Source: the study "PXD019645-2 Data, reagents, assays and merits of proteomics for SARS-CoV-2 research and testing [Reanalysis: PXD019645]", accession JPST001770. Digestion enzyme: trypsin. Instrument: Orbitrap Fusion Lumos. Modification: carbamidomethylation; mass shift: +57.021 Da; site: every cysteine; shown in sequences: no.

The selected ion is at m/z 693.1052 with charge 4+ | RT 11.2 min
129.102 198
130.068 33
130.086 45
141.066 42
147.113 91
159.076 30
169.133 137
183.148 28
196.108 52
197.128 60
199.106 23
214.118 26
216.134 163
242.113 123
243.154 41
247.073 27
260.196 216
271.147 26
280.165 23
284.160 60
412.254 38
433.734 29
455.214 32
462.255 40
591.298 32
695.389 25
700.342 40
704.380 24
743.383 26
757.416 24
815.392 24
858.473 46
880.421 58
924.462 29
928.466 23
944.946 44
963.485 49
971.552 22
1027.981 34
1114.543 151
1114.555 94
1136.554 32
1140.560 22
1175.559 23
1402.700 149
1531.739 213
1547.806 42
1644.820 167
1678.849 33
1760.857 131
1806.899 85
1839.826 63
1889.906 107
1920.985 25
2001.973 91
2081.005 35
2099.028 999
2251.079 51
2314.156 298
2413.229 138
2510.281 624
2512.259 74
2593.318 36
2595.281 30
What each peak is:
ion	m/z
y1	147.113
y2	260.196
y4	462.255
y5	591.298
y6	704.380
y8	963.485
y10	1175.559
y12	1402.700
y13	1531.739
y14	1644.820
y15++	880.421
y16++	944.946
y17	2001.973
y18	2099.028
y18+++	700.342
y20	2314.156
y21	2413.229
y22	2510.281
b2	159.076
y1-H2O	129.102
y1-NH3	130.086
y18-H2O	2081.005
y23-H2O	2593.318
b2-H2O	141.066
b3-H2O	242.113
int PV-CO	169.133
int PV	197.128
int TP	199.106
int SK	216.134
int DM	247.073
int PVS	284.160
int PVSK	412.254
int PLED	455.214
Candidate sequences:
  GTTPVSKPLEDIEARPDMQLESDLK	0.99
Modifications: none
Formula: C118H197N31O43S
Matched intensity: 75%
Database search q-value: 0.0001
Order not fixed by the main ion series: G1-T2, S6-K7, A14-R15, P16-D17, M18-Q19, S22-D23